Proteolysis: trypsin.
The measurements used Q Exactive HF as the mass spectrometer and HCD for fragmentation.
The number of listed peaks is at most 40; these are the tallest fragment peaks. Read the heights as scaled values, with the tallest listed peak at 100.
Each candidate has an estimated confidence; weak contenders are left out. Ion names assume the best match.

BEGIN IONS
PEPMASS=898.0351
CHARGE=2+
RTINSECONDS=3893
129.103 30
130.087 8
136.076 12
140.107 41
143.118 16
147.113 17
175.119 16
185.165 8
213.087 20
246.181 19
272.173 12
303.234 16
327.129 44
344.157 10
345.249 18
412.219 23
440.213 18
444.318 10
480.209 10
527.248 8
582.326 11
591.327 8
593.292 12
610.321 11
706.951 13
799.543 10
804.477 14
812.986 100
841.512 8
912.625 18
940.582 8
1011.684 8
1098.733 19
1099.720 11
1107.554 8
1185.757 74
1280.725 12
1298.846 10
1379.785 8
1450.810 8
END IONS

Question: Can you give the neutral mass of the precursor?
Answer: 1794.056 Da, calculated as (m/z − 1.00728) × 2.

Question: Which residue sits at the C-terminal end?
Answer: K (lysine).

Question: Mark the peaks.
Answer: [(147.113, "y1 +K"), (246.181, "y2 +V"), (345.249, "y3 +V"), (444.318, "y4 +V"), (799.543, "y7 +NKL"), (912.625, "y8 +L"), (1011.684, "y9 +V"), (1098.733, "y10 +S"), (1185.757, "y11 +S"), (1298.846, "y12 +I"), (706.951, "y13^2 +N"), (812.986, "y15^2 +PD"), (610.321, "b6"), (129.103, "y1-18"), (130.087, "y1-17"), (804.477, "y15-17^2"), (480.209, "b5-17"), (593.292, "b6-17"), (143.118, "a2"), (582.326, "a6"), (213.087, "int(PD)"), (327.129, "int(PDN)"), (440.213, "int(LPDN)"), (527.248, "int(PDNIS)")]

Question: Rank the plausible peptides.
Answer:
1) GLPDNISSVLNKLVVVK, secure

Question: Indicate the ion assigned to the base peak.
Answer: That peak, m/z 812.986, is y15^2: the last 15 residues (PDNISSVLNKLVVVK), charge 2+.

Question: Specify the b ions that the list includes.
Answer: b6.

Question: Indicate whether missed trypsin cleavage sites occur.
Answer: Yes; the enzyme missed 1, after K12.

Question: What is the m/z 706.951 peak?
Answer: The peak at m/z 706.951 belongs to y13^2, i.e. the last 13 residues (NISSVLNKLVVVK), charge 2+.